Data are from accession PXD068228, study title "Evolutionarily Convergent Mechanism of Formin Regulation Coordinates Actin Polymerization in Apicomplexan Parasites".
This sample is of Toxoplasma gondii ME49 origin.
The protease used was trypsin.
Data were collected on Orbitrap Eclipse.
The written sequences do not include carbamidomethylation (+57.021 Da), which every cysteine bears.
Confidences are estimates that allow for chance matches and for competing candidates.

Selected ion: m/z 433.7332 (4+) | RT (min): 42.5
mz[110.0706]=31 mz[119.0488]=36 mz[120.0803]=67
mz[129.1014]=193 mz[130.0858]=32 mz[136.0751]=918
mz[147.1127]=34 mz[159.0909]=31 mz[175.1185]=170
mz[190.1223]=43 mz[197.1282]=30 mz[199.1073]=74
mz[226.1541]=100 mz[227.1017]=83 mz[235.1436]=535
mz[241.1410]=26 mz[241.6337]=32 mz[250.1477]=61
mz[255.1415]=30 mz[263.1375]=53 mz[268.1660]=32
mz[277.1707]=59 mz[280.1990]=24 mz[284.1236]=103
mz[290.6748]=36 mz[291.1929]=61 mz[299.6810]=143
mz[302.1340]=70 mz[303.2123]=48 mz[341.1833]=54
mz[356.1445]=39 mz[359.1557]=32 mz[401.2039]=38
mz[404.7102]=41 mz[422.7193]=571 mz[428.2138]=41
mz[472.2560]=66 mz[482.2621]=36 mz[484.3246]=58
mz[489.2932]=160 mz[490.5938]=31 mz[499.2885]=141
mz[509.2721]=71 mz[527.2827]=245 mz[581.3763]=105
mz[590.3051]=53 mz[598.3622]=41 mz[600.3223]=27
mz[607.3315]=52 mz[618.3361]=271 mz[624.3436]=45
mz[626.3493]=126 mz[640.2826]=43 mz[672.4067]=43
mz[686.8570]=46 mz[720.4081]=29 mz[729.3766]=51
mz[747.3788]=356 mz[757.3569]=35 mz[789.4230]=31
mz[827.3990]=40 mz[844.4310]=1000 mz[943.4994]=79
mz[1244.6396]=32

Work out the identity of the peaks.
175.1185	y1 +R
303.2123	y2 +K
489.2932	y3 +W
618.3361	y4 +E
747.3788	y5 +E
844.4310	y6 +P
422.7193	y6++
943.4994	y7 +V
472.2560	y7++
1244.6396	y10 +DSV
686.8570	y11++ +K
490.5938	y12+++ +P
263.1375	b2 +YV
789.4230	b7
600.3223	y4-H2O
729.3766	y5-H2O
827.3990	y6-NH3
235.1436	a2
197.1282	VP internal
199.1073	PE-CO internal
226.1541	PK internal
227.1017	PE internal
284.1236	DSV-H2O internal
302.1340	DSV internal
341.1833	PKD internal
356.1445	PEE internal
401.2039	DSVV internal
428.2138	PKDS internal
527.2827	PKDSV internal
626.3493	PKDSVV internal
136.0751	immonium Y
159.0909	immonium W

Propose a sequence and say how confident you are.
YVPKDSVVPEEWKR
Confidence: confident